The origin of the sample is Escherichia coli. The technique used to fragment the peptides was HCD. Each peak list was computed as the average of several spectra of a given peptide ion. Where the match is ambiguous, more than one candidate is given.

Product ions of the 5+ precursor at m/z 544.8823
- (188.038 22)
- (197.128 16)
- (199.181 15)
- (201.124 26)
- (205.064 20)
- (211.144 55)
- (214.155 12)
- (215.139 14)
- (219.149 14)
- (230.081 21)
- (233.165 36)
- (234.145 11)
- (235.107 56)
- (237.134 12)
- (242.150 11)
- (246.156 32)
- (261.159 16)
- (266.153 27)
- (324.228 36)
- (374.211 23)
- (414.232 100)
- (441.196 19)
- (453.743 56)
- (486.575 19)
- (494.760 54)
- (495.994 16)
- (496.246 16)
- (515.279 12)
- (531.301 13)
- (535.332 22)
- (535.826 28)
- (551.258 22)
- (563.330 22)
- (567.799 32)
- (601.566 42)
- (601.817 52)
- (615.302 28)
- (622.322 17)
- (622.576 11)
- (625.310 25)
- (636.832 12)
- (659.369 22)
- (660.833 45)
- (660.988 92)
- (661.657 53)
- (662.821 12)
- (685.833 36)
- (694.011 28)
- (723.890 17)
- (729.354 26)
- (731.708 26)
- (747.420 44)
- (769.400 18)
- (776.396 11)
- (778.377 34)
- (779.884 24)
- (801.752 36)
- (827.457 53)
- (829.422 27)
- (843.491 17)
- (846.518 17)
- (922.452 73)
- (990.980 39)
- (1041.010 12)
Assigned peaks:
* 660.99 = y17(3+)
* 922.45 = y16(2+)
* 453.74 = y7(2+)
* 660.83 = y11(2+)
* 990.98 = y17(2+)
* 801.75 = y21(3+)
* 324.23 = PLL internal
* 567.80 = y9(2+)
* 246.16 = y2
* 694.01 = y18(3+)
* 615.30 = y16(3+)
* 266.15 = y4(2+)
* 829.42 = y14(2+)
* 731.71 = y19(3+)
* 729.35 = y12(2+)
* 625.31 = y10(2+)
* 779.88 = y13(2+)
* 486.58 = y12(3+)
* 769.40 = y20(3+)
* 531.30 = y4
Peptide candidates:
1. IGM(ox)PLLVHGEVTHADIDIFDREAR, 99%
Mods: oxidation on M3 | Elemental formula: C119H190N34O37S | Matched intensity: 38% | Bond coverage: 15 of 23 | Source protein: Dihydroorotase (pyrC, P05020) | Protein positions: 133-156 | Taxon: Escherichia coli